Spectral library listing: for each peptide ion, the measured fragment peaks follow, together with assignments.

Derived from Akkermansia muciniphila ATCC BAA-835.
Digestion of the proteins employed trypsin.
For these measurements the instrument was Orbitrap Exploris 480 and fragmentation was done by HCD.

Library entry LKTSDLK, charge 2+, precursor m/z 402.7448
101.071; 4.1
104.053; 3.3
110.071; 7.4
112.087; 3.2
116.070; 3.3
128.082; 2.9
129.066; 8.0
129.102; 100.0 (y1-H2O)
130.086; 6.8 (y1-NH3)
136.076; 21.3
146.092; 3.7
147.113; 16.6 (y1)
158.092; 6.7
175.119; 42.6
197.164; 2.9
211.119; 4.4
212.103; 3.6
229.128; 3.5
239.114; 7.2
240.096; 12.1
242.186; 12.1 (b2)
246.156; 6.8
255.145; 4.1
257.125; 4.1
259.140; 22.3
260.197; 29.6 (y2)
283.165; 3.3
304.113; 9.9 (internal-TSD)
311.170; 3.8
317.192; 16.4
325.672; 3.5
333.187; 5.1
337.691; 3.9 (y6-NH3^2)
339.166; 6.1
346.203; 10.1 (y6^2)
367.191; 4.4
375.222; 3.2 (y3)
384.694; 7.0
385.195; 9.1
386.185; 8.0
393.207; 31.1
393.702; 16.2
417.193; 2.9
420.221; 25.9
432.209; 4.4 (internal-KTSD)
448.233; 32.8
456.256; 22.4
462.254; 6.2 (y4)
499.262; 5.5
500.250; 4.3
517.273; 50.5
527.284; 6.9 (b5-H2O)
545.293; 14.1 (b5)
547.301; 31.2
561.305; 2.9
563.303; 70.0 (y5)
588.312; 3.0
591.324; 5.3
616.339; 5.7
619.319; 21.9
658.342; 3.6
675.371; 5.7
690.348; 5.4
691.398; 22.2 (y6)
Confidence: 0.99

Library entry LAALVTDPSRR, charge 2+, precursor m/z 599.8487
110.071; 6.6
129.102; 25.2
136.076; 19.0
143.118; 11.3
147.112; 4.6
171.113; 25.1
172.071; 4.5
173.128; 5.4
175.119; 23.6 (y1)
185.128; 10.6 (b2)
186.123; 5.4
200.139; 6.9
204.134; 8.4
228.135; 5.7
249.160; 9.4
256.165; 19.0 (b3)
258.156; 14.3
260.087; 6.2
286.140; 21.9
327.164; 5.8
341.257; 5.0 (a4)
343.208; 5.3
345.175; 5.9
355.161; 12.3
369.250; 7.8 (b4)
373.172; 13.6
440.250; 7.6
458.261; 8.4
468.317; 4.5 (b5)
498.280; 6.5 (y4-NH3)
507.789; 8.6 (y9^2)
515.305; 46.7 (y4)
527.294; 11.8
528.296; 87.6
535.300; 12.5
543.306; 7.8 (y10^2)
571.340; 15.1
590.846; 7.9 (p-H2O^2)
655.199; 9.3
684.391; 8.4 (b7)
694.213; 4.7
706.694; 6.8
707.027; 7.2
707.363; 6.4
712.221; 100.0
714.357; 5.9 (y6-NH3)
717.855; 7.5
731.377; 8.0 (y6)
761.050; 5.7
761.382; 10.7
761.718; 5.4
767.396; 12.0
813.426; 6.9 (y7-NH3)
825.305; 31.2
830.446; 6.2 (y7)
859.953; 13.6
912.335; 32.4
914.330; 6.9
924.473; 12.4
924.975; 16.8
970.526; 6.3
1027.362; 25.6
1066.368; 8.5
1084.385; 53.0
Confidence: 0.99